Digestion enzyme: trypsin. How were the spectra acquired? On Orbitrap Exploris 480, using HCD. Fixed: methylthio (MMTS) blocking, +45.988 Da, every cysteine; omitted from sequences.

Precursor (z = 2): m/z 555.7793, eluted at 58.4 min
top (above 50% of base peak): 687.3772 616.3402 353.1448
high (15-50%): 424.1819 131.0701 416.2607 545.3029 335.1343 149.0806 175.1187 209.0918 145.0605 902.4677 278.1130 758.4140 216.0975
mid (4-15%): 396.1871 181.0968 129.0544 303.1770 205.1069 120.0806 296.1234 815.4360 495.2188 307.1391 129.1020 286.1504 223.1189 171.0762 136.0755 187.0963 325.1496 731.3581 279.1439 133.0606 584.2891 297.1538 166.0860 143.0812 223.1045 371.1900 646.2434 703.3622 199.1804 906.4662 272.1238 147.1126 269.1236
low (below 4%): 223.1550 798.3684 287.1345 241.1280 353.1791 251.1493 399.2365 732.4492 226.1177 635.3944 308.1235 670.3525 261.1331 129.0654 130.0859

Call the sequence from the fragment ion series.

With m/z 555.7793 and charge 2+, the precursor has a neutral mass of 1109.544 Da.

y-ion series, C-terminus onward, starting at 19.018 (water plus a proton):
y1 175.1187: +156.1009 = R
y2 303.1770: +128.0583 = Q
y3 416.2607: +113.0837 = L/I
y4 545.3029: +129.0422 = E
y5 616.3402: +71.0373 = A
y6 687.3772: +71.0370 = A
y7 758.4140: +71.0368 = A
y8 815.4360: +57.0220 = G
y9 902.4677: +87.0317 = S
From the final y ion to the full peptide (MH+): 208.08 = a gap consistent with A + H

b series read N-terminus first; origin at a proton (1.007):
b2 209.0918: +208.0845 = a gap consistent with A + H
b3 296.1234: +87.0316 = S
b4 353.1448: +57.0214 = G
b5 424.1819: +71.0371 = A
b6 495.2188: +71.0369 = A

Together the steps give [208.0845 Da]SGAAAELQR, with each open stretch written as its mass. Read L as L or I.

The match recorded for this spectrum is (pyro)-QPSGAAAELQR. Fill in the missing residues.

- (pyro)-QP: calculated 208.085, observed 208.0845
The peptide's calculated mass is 1109.547 Da.

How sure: 99%
Peak identities: 175.1187 y1; 303.1770 y2; 416.2607 y3; 545.3029 y4; 616.3402 y5; 687.3772 y6; 758.4140 y7; 815.4360 y8; 902.4677 y9; 209.0918 b2; 296.1234 b3; 353.1448 b4; 424.1819 b5; 495.2188 b6; 286.1504 y2-NH3; 399.2365 y3-NH3; 670.3525 y6-NH3; 278.1130 b3-H2O; 335.1343 b4-H2O; 181.0968 a2; 325.1496 a4; 396.1871 a5; 129.0654 internal GA; 143.0812 internal AA; 145.0605 internal SG; 216.0975 internal SGA; 272.1238 internal AAE; 287.1345 internal SGAA; 353.1791 internal ELQ-H2O; 371.1900 internal ELQ